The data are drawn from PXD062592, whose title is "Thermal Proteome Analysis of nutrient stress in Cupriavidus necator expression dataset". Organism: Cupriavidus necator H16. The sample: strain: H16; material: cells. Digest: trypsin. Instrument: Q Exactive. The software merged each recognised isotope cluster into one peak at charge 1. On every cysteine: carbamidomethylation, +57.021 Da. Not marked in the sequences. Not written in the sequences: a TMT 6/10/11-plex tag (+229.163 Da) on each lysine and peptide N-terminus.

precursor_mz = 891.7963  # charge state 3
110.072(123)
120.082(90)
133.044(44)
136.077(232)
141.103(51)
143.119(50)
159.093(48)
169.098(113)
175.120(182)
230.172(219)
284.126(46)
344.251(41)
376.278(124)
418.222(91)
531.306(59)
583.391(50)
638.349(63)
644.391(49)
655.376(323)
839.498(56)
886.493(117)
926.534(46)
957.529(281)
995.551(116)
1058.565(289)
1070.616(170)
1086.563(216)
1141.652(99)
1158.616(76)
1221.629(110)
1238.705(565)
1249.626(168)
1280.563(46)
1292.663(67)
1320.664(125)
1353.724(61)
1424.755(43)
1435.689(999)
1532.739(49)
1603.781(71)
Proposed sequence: RPGDIASCYADPALANQLLGWR
Certainty: 0.99
Molecular formula: C115[13C]4H186N33[15N]O34S | Monoisotopic mass: 2672.3696 Da | Precursor error: -0.9 ppm | Matched intensity: 87% | Bonds covered: 15 of 21 | From protein: UDP-glucose 4-epimerase (galE, Q0K4P7) | Location: 293-314 | Neutral mass: 2672.367 Da | Stretches of unproven order: R1-D4, I5-A6, N16-Q17, G20-W21
Peaks accounted for:
  175.12 y1
  418.22 y3
  531.31 y4
  644.39 y5
  886.49 y7
  957.53 y8
  1070.62 y9
  1141.65 y10
  1238.71 y11
  1353.72 y12
  655.38 b4
  839.50 b6
  926.53 b7
  1086.56 b8
  1249.63 b9
  1320.66 b10
  1435.69 b11
  1532.74 b12
  1603.78 b13
  638.35 b4-NH3
  1058.57 a8
  1221.63 a9
  1292.66 a10
  141.10 int. PA-CO
  169.10 int. PA
  284.13 int. ADP
  133.04 immonium C(cam)
  136.08 immonium Y
  159.09 immonium W
  230.17 cleaved tag